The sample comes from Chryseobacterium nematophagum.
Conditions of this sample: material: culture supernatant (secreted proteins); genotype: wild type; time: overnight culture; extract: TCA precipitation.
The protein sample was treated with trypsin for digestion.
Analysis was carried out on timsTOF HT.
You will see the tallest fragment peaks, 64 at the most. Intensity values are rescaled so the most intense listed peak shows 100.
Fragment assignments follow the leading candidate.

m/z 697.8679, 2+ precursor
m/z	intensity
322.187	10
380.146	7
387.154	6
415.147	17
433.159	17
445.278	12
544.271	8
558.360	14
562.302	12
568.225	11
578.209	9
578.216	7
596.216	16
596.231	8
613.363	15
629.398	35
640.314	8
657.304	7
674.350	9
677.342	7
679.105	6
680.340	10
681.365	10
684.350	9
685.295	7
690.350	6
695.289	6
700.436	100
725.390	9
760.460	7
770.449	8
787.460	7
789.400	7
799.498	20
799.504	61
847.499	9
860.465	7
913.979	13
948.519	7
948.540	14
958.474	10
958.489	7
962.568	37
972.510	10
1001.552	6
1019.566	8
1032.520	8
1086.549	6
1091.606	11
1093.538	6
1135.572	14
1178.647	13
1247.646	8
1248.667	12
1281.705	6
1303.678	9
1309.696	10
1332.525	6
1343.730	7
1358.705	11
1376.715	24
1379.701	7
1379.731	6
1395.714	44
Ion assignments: 445.28: y4 | 558.36: y5 | 629.40: y6 | 700.44: y7 | 799.50: y8 | 962.57: y9 | 1091.61: y10 | 1178.65: y11 | 433.16: b4 | 596.22: b5 | 695.29: b6 | 415.15: b4-H2O | 578.21: b5-H2O | 568.23: a5 | 380.15: int(SEY)
Proposed peptide: TDSEYVAAINAIK - almost certain, 99%
Modified residues: none
Molecular formula: C61H99N15O22
Calculated mass: 1393.7089 Da
Bond coverage: 8 of 12
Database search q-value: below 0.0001
Organism: Chryseobacterium nematophagum